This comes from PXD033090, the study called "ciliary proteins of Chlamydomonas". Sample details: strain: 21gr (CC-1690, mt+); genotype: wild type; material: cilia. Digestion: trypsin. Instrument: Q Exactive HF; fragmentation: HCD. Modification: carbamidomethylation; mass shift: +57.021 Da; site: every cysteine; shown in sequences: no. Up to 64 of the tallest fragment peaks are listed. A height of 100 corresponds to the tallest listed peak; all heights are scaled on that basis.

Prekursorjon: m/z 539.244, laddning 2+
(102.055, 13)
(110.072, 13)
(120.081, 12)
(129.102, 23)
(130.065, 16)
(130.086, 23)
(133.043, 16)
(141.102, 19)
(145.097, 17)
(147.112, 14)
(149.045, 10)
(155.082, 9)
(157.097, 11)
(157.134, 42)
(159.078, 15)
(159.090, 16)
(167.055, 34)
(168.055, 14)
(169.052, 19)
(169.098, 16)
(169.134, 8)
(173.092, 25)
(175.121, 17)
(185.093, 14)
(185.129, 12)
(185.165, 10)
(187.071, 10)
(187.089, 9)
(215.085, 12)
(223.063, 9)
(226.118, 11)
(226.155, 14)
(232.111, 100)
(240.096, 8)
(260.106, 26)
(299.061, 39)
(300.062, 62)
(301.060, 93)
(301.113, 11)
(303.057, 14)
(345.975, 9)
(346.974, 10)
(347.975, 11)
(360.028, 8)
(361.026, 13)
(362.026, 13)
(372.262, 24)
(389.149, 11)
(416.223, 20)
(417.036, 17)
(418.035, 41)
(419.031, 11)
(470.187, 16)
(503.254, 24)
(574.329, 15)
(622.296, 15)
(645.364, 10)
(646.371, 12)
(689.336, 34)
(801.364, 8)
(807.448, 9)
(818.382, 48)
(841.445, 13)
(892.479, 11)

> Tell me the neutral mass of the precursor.
The value is 1076.473 Da, the product of (m/z − 1.00728) and 2.

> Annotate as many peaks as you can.
ion	m/z
y1 +R	175.121
y4 +PSG	416.223
y5 +S	503.254
y6 +W	689.336
y7 +E	818.382
b2 +CV	260.106
b3 +E	389.149
y7-NH3	801.364
a1	133.043
a2	232.111
imm. E	102.055
imm. W	159.090

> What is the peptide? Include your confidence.
CVEWSPSGR - 99%

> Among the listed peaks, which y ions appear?
y1, y4, y5, y6 and y7.

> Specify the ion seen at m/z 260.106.
The peak at m/z 260.106 belongs to b2, i.e. the first 2 residues (CV), charge 1+.